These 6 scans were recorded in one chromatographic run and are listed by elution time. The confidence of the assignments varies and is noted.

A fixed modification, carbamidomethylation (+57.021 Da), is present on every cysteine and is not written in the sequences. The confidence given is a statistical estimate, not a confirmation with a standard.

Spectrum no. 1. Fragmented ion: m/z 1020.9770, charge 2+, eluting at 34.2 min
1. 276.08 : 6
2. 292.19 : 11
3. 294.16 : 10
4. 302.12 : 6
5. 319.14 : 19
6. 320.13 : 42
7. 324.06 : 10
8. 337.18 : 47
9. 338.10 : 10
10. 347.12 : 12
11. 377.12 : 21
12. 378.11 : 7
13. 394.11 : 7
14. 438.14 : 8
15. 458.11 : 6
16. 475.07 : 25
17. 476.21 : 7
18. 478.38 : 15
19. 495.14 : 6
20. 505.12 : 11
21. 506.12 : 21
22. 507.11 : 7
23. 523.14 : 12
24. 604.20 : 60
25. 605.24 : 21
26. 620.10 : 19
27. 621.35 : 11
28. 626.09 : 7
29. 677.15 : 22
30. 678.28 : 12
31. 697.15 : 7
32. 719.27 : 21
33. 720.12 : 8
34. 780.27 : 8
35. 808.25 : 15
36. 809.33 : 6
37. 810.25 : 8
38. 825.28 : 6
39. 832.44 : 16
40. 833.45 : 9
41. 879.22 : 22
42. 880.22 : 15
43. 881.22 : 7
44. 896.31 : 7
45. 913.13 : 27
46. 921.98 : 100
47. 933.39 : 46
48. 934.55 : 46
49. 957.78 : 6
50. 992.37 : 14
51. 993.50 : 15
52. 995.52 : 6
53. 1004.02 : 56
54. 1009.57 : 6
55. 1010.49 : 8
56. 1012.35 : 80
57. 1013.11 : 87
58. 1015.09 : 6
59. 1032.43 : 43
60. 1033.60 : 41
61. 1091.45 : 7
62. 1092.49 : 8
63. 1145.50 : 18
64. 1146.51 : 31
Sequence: QAHGENGMAIVTLDEQGDR (near certain, 99%)
Mods: none
Chemical formula: C82H133N27O32S
Intensity explained: 56%
Fragment matches: 347.12 [y3]; 475.07 [y4]; 604.20 [y5]; 719.27 [y6]; 832.44 [y7]; 933.39 [y8]; 1032.43 [y9]; 1145.50 [y10]; 337.18 [b3]; 394.11 [b4]; 523.14 [b5]; 825.28 [b8]; 896.31 [b9]; 1009.57 [b10]; 458.11 [y4-NH3]; 319.14 [b3-H2O]; 320.13 [b3-NH3]; 377.12 [b4-NH3]; 505.12 [b5-H2O]; 506.12 [b5-NH3]; 620.10 [b6-NH3]; 677.15 [b7-NH3]; 808.25 [b8-NH3]; 879.22 [b9-NH3]; 992.37 [b10-NH3]; 1091.45 [b11-NH3]; 495.14 [a5]; 1012.35 [precursor-H2O^2]; 378.11 [b4-NH3 13C]; 476.21 [y4 13C]; 507.11 [b5-NH3 13C]; 605.24 [y5 13C]; 678.28 [b7-NH3 13C]; 720.12 [y6 13C]; 809.33 [b8-NH3 13C]; 833.45 [y7 13C]; 880.22 [b9-NH3 13C]

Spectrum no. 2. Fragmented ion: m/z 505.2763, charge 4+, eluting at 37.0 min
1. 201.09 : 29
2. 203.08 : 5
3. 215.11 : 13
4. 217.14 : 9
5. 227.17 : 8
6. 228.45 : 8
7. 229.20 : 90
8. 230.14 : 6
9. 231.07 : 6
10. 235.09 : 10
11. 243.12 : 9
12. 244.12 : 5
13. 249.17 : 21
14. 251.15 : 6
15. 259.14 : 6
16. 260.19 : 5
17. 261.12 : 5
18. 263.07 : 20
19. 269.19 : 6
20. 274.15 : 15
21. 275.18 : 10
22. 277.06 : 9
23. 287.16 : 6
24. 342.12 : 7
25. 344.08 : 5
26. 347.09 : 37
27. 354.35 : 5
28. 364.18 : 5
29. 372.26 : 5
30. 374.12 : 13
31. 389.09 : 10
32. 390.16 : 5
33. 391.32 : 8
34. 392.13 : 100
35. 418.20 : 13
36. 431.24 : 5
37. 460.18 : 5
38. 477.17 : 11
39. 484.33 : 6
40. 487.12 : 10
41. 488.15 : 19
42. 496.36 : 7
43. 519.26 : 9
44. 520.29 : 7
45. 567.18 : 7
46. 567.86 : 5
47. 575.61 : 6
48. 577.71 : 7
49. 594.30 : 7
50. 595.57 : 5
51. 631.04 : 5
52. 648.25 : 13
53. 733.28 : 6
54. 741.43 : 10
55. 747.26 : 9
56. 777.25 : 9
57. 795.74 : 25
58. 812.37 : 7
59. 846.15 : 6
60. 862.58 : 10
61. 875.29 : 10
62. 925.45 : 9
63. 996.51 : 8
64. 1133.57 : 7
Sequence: LITTNDNIHALAFYQKR (very likely, 90%)
Mods: none
Chemical formula: C91H144N26O26
Intensity explained: 12%
Fragment matches: 431.24 [y3]; 594.30 [y4]; 741.43 [y5]; 812.37 [y6]; 925.45 [y7]; 996.51 [y8]; 1133.57 [y9]; 795.74 [y13^2]; 846.15 [y14^2]; 227.17 [b2]

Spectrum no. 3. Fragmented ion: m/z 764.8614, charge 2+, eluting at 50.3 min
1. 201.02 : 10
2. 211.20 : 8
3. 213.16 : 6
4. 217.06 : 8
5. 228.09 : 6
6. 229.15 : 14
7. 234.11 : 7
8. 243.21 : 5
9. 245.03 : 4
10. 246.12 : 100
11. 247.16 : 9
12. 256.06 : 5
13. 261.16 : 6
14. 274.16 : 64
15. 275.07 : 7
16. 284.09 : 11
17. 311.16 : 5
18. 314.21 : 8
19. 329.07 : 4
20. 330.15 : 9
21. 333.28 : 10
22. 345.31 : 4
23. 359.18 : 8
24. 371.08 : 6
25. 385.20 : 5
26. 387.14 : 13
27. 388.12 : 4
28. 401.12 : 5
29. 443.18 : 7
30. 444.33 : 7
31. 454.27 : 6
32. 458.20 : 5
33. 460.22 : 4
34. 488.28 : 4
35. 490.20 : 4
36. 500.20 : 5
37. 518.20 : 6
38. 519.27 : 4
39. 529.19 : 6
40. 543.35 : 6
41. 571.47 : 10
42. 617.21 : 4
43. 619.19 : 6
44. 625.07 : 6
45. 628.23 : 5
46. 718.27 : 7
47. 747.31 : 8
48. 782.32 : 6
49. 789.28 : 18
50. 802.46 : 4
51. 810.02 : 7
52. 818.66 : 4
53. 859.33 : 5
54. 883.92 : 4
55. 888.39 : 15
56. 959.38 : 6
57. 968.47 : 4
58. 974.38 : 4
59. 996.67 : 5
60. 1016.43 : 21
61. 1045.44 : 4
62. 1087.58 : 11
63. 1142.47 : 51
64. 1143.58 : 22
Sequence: CIIPADSFYEWK (near certain, 99%)
Mods: only the fixed ones
Chemical formula: C72H101N15O20S
Intensity explained: 44%
Fragment matches: 333.28 [y2]; 859.33 [y6]; 974.38 [y7]; 1045.44 [y8]; 1142.47 [y9]; 274.16 [b2]; 387.14 [b3]; 256.06 [b2-H2O]; 246.12 [a2]; 359.18 [a3]; 388.12 [b3 13C]; 1143.58 [y9 13C]

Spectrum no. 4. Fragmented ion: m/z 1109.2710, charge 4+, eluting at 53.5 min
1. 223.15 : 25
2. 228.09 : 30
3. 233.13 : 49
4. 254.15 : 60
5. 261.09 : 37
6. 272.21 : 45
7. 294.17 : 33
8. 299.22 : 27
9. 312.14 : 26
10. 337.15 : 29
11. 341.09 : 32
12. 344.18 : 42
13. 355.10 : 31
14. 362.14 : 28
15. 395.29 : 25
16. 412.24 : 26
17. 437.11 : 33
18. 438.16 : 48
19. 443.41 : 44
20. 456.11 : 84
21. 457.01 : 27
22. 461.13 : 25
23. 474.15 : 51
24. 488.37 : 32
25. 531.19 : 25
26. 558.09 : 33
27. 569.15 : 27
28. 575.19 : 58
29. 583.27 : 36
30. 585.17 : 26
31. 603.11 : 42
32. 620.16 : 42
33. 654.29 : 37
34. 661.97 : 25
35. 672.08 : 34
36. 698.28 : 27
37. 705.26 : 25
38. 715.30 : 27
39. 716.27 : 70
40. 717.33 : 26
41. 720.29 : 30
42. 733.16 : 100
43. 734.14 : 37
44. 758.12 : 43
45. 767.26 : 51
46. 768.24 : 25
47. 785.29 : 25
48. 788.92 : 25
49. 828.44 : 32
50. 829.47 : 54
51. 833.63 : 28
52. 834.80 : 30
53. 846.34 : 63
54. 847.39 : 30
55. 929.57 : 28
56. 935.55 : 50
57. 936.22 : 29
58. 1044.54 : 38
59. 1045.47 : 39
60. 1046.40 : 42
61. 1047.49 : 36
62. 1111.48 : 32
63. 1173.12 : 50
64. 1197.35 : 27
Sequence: LASYANILPSSTTPTIPYTVNTMDEHLDMMM(+15.99)VCHHLDAK (long shot, 25%); else LASYANILPSSTTPTIPYTVNTMDEHLDMM(+15.99)MVCHHLDAK (long shot, 25%); else LASYANILPSSTTPTIPYTVNTMDEHLDM(+15.99)MMVCHHLDAK (long shot, 20%); else LASYANILPSSTTPTIPYTVNTM(+15.99)DEHLDMMMVCHHLDAK (long shot, 15%)
Too few site-determining ions to place the modification firmly.
Fragment matches (best match): 583.27 [y5]; 720.29 [y6]; 935.55 [y23^3]; 272.21 [b3]; 620.16 [b6]; 733.16 [b7]; 846.34 [b8]; 1046.40 [b20^2]; 715.30 [b7-H2O]; 705.26 [a7]; 734.14 [b7 13C]; 847.39 [b8 13C]

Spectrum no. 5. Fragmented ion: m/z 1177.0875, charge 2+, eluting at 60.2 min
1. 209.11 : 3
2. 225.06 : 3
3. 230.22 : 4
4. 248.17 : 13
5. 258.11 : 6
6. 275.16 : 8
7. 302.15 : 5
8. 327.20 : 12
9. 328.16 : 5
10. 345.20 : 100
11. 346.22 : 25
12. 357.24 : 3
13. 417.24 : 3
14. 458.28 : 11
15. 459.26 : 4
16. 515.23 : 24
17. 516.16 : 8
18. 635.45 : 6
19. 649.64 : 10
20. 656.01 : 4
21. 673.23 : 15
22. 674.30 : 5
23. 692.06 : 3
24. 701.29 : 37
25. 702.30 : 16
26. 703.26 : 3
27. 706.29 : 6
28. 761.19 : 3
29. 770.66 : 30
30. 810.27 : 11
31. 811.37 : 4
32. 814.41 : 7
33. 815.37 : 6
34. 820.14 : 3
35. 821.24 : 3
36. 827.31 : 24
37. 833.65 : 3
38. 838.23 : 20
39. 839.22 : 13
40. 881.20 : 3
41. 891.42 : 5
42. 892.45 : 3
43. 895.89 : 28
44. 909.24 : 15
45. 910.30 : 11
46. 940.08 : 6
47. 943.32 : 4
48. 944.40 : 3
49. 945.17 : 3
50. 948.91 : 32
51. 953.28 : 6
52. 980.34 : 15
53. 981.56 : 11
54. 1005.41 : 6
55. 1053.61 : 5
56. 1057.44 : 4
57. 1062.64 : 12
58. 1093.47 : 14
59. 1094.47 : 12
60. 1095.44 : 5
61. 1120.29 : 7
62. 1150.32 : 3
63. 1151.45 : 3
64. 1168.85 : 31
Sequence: DDAFDHHAAIGFIELWGLPTK (near certain, 99%)
Mods: none
Chemical formula: C110H157N27O31
Intensity explained: 67%
Fragment matches: 248.17 [y2]; 345.20 [y3]; 458.28 [y4]; 515.23 [y5]; 814.41 [y7]; 302.15 [b3]; 838.23 [b7]; 909.24 [b8]; 980.34 [b9]; 1093.47 [b10]; 1150.32 [b11]; 770.66 [b14^2]; 948.91 [b17^2]; 230.22 [y2-H2O]; 327.20 [y3-H2O]; 891.42 [b8-H2O]; 673.23 [a6]; 810.27 [a7]; 701.29 [y6 or b6]; 827.31 [y15^2 or b15^2]; 1168.85 [precursor-NH3^2]; 459.26 [y4 13C]; 516.16 [y5 13C]; 839.22 [b7 13C]; 892.45 [b8-H2O 13C]; 910.30 [b8 13C]; 1094.47 [b10 13C]

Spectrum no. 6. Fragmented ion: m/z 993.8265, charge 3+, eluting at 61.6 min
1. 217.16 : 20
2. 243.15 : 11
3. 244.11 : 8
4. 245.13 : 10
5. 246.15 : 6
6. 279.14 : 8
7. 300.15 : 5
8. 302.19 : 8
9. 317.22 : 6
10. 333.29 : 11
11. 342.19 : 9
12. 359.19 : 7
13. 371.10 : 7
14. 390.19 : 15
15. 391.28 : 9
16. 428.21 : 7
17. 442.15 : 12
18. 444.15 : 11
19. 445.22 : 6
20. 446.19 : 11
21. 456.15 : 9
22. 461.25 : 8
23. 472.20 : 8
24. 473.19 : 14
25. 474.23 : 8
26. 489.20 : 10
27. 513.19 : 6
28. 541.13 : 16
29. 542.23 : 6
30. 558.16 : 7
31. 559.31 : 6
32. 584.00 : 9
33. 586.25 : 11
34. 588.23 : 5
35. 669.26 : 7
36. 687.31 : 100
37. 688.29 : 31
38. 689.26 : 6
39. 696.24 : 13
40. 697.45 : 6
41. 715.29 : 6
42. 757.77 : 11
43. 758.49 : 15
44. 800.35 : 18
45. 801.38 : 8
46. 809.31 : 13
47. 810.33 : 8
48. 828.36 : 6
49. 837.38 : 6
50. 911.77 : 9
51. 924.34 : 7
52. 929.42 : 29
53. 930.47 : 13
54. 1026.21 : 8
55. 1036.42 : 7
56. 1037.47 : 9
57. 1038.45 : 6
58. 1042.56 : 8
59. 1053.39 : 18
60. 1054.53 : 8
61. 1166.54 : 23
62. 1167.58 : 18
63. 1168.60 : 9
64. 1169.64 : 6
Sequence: DQSDLHIDELLADPFGGNIEIPGSEAVK (near certain, 99%)
Mods: none
Chemical formula: C130H203N33O47
Intensity explained: 53%
Fragment matches: 317.22 [y3]; 446.19 [y4]; 687.31 [y7]; 800.35 [y8]; 929.42 [y9]; 1042.56 [y10]; 757.77 [y15^2]; 696.24 [b6]; 809.31 [b7]; 924.34 [b8]; 1053.39 [b9]; 1166.54 [b10]; 584.00 [b10^2]; 1026.21 [b19^2]; 300.15 [y3-NH3]; 669.26 [y7-H2O]; 541.13 [b5-H2O]; 1036.42 [b9-NH3]; 688.29 [y7 13C]; 801.38 [y8 13C]; 810.33 [b7 13C]; 930.47 [y9 13C]; 1054.53 [b9 13C]; 1167.58 [b10 13C]

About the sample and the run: Material from Bacillus subtilis subsp. subtilis NCIB 3610 = ATCC 6051 = DSM 10 was analysed. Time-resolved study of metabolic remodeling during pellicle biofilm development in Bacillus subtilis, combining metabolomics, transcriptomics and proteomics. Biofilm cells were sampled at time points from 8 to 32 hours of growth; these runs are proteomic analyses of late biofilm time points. The protease here was trypsin. Fragmentation type: HCD. The fragment scans are low resolution (about ±0.5 m/z).